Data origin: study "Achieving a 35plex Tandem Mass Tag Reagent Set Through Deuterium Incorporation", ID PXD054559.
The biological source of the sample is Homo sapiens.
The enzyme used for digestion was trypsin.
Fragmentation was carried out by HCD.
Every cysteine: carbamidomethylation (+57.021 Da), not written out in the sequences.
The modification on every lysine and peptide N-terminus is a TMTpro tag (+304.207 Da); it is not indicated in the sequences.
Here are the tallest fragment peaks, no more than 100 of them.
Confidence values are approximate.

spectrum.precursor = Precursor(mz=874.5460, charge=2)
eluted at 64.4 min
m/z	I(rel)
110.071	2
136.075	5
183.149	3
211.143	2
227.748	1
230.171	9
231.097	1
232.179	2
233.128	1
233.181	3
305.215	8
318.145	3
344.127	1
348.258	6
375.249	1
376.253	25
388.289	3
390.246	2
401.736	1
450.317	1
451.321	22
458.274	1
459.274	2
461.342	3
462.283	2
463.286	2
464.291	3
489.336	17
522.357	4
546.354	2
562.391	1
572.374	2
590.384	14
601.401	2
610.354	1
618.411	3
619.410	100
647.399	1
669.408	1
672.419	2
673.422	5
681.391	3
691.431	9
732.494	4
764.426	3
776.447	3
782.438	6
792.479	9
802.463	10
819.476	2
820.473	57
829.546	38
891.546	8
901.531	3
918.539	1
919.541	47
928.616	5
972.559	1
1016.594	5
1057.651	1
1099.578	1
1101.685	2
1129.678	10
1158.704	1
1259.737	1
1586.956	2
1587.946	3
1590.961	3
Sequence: ALTTEVPIPAK (0.99)
Mods: only the fixed ones
Elemental formula: C68[13C]14H140N14[15N]4O22
Monoisotopic mass: 1747.0741 Da
Backbone bonds with an ion: 10 of 10
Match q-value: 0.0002
Source protein: Isoform 4 of Host cell factor 1 (HCFC1, P51610-4)
Residues: 1511-1521
Measured neutral mass: 1747.077 Da
Stretches of unproven order: none
Annotation: 183.149 = PI-CO internal, 211.143 = PI internal, 231.097 = TE internal, 305.215 = whole tag, 348.258 = a1, 376.253 = b1, 451.321 = y1, 461.342 = a2, 489.336 = b2, 522.357 = y2, 562.391 = a3, 572.374 = b3-H2O, 590.384 = b3, 601.401 = y3-H2O, 619.410 = y3, 673.422 = b4-H2O, 691.431 = b4, 732.494 = y4, 792.479 = a5, 802.463 = b5-H2O, 820.473 = b5, 829.546 = y5, 891.546 = a6, 901.531 = b6-H2O, 919.541 = b6, 928.616 = y6, 1016.594 = b7, 1057.651 = y7, 1101.685 = a8, 1129.678 = b8, 1158.704 = y8